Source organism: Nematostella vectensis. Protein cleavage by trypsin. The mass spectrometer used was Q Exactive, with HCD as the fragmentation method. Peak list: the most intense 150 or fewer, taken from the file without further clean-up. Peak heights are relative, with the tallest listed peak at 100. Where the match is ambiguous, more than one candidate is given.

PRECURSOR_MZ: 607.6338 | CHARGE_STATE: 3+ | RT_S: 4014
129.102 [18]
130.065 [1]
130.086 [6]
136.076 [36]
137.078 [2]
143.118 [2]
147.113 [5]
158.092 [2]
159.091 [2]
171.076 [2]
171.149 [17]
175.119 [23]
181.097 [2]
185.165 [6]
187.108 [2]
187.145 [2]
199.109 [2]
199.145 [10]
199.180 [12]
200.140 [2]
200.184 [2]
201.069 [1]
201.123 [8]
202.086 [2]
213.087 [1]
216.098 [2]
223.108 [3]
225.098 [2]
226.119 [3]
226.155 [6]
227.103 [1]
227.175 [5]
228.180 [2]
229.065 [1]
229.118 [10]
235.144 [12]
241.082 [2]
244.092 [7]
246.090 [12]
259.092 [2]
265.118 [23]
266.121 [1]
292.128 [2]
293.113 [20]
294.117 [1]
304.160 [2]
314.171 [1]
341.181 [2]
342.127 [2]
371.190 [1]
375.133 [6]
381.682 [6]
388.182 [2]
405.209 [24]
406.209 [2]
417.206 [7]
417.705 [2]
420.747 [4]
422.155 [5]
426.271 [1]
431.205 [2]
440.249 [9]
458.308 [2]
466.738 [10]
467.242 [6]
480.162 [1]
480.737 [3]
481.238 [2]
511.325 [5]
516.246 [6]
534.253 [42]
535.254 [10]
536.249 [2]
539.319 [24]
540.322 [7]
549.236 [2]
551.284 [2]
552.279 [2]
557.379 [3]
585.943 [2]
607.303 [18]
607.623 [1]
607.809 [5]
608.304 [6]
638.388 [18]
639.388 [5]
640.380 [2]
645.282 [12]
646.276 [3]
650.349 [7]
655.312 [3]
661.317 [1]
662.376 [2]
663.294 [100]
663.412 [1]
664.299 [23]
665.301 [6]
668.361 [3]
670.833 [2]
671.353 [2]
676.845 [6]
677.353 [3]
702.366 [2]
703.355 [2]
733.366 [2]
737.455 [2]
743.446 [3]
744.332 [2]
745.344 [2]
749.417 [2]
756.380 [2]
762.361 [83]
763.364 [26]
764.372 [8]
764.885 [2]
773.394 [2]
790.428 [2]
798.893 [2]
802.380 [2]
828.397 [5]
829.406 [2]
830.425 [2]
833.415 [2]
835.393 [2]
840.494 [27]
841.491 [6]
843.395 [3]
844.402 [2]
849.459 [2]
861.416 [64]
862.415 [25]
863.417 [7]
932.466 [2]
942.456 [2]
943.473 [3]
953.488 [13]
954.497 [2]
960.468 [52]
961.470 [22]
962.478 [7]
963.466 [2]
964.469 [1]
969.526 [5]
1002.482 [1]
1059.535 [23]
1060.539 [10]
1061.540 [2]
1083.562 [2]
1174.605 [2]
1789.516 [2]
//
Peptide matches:
#1 YEEPKDVVVVEETER (99%)
Formula: C79H125N19O30; Calculated monoisotopic mass: 1819.8840 Da; Precursor mass error: -2.4 ppm; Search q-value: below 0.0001; Protein match: Staphylococcal nuclease domain-containing protein 1 (NEMVEDRAFT_v1g183195, A7RXU0); Location: 654-668; Order not fixed by the main ion series: Y1-E2, P4-K5, D6-V7
Labelled peaks: 136.076: imm. Y, 137.078: imm. Y isotope, 158.092: y1-NH3, 171.149: internal VV-CO, 175.119: y1, 199.109: internal EP-CO, 199.145: internal VV, 201.123: internal VE-CO, 226.155: internal PK, 227.103: internal EP, 229.118: internal VE, 241.082: internal EE-H2O, 259.092: internal EE, 265.118: a2, 266.121: a2 isotope, 293.113: b2, 294.117: b2 isotope, 304.160: y2, 314.171: internal DVV, 341.181: internal PKD, 381.682: y6^2+, 388.182: y3-NH3, 405.209: y3, 406.209: y3 isotope, 422.155: b3, 431.205: b7^2+, 440.249: internal PKDV, 480.737: b8^2+, 481.238: b8^2+ isotope, 516.246: y4-H2O, 534.253: y4, 535.254: y4 isotope, 539.319: internal PKDVV, 540.322: internal PKDVV isotope, 638.388: internal PKDVVV, 639.388: internal PKDVVV isotope, 645.282: y5-H2O, 663.294: y5, 664.299: y5 isotope, 665.301: y5 2nd isotope, 756.380: y13-NH3^2+, 762.361: y6, 763.364: y6 isotope, 764.372: y6 2nd isotope, 843.395: b7-H2O, 844.402: b7-H2O isotope, 932.466: a8, 942.456: b8-H2O, 943.473: y8-NH3, 960.468: b8, 961.470: b8 isotope, 962.478: b8 2nd isotope, 1059.535: b9, 1060.539: b9 isotope, 1061.540: b9 2nd isotope, 1174.605: y10